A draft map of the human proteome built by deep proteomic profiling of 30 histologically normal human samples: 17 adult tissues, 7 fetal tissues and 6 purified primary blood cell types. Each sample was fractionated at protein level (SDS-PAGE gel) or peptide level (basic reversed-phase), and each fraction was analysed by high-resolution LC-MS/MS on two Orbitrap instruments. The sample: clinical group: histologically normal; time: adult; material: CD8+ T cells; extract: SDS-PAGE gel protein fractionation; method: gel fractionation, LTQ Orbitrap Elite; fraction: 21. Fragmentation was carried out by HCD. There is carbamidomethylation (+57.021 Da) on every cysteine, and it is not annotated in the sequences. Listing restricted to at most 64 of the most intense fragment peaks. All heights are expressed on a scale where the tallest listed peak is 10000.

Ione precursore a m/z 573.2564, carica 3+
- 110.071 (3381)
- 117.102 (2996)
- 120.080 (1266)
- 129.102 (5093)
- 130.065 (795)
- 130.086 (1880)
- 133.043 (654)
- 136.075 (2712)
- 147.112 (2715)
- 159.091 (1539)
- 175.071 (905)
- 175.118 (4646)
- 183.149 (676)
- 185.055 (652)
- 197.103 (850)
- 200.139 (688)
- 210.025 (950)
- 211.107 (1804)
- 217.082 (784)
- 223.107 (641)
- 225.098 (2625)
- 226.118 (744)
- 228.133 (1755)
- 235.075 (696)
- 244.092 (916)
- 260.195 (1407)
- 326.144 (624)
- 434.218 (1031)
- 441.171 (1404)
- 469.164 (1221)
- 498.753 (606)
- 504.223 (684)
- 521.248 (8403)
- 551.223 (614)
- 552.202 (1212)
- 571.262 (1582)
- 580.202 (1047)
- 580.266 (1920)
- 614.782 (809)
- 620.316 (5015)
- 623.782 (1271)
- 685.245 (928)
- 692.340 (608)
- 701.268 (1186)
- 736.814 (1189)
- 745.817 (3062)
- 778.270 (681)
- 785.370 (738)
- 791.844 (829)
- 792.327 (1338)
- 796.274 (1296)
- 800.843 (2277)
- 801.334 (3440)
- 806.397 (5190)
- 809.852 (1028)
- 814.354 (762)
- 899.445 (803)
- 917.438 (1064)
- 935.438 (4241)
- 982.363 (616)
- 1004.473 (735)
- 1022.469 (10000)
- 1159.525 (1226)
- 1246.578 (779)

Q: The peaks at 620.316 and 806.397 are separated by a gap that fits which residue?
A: Subtraction gives 186.081, which matches the residue mass of tryptophan (W) (186.079).

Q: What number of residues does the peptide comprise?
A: Peptide length = 14 residues.

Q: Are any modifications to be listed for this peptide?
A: No modification to report.

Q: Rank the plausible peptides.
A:
* VQDESHSEWVSCVR, 99%

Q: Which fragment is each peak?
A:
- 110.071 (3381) imm(H)
- 117.102 (2996) ?
- 120.080 (1266) ?
- 129.102 (5093) ?
- 130.065 (795) ?
- 130.086 (1880) ?
- 133.043 (654) imm(C(cam))
- 136.075 (2712) ?
- 147.112 (2715) ?
- 159.091 (1539) imm(W)
- 175.071 (905) ?
- 175.118 (4646) y1+
- 183.149 (676) ?
- 185.055 (652) ?
- 197.103 (850) internal SH-CO
- 200.139 (688) a2+
- 210.025 (950) ?
- 211.107 (1804) b2-NH3+
- 217.082 (784) internal ES
- 223.107 (641) ?
- 225.098 (2625) internal SH
- 226.118 (744) ?
- 228.133 (1755) b2+
- 235.075 (696) ?
- 244.092 (916) internal QD
- 260.195 (1407) ?
- 326.144 (624) ?
- 434.218 (1031) y3+
- 441.171 (1404) internal ESHS
- 469.164 (1221) internal DESH
- 498.753 (606) ?
- 504.223 (684) y4-NH3+
- 521.248 (8403) y4+
- 551.223 (614) ?
- 552.202 (1212) ?
- 571.262 (1582) y9-H2O++
- 580.202 (1047) ?
- 580.266 (1920) y9++
- 614.782 (809) y10-H2O++
- 620.316 (5015) y5+
- 623.782 (1271) y10++
- 685.245 (928) ?
- 692.340 (608) ?
- 701.268 (1186) ?
- 736.814 (1189) y12-H2O++
- 745.817 (3062) y12++
- 778.270 (681) ?
- 785.370 (738) ?
- 791.844 (829) ?
- 792.327 (1338) ?
- 796.274 (1296) ?
- 800.843 (2277) y13-H2O++
- 801.334 (3440) y13-NH3++
- 806.397 (5190) y6+
- 809.852 (1028) y13++
- 814.354 (762) ?
- 899.445 (803) ?
- 917.438 (1064) ?
- 935.438 (4241) y7+
- 982.363 (616) ?
- 1004.473 (735) ?
- 1022.469 (10000) y8+
- 1159.525 (1226) y9+
- 1246.578 (779) ?

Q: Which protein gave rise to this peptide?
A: Small ribosomal subunit protein RACK1 (RACK1, P63244), residues 142 to 155.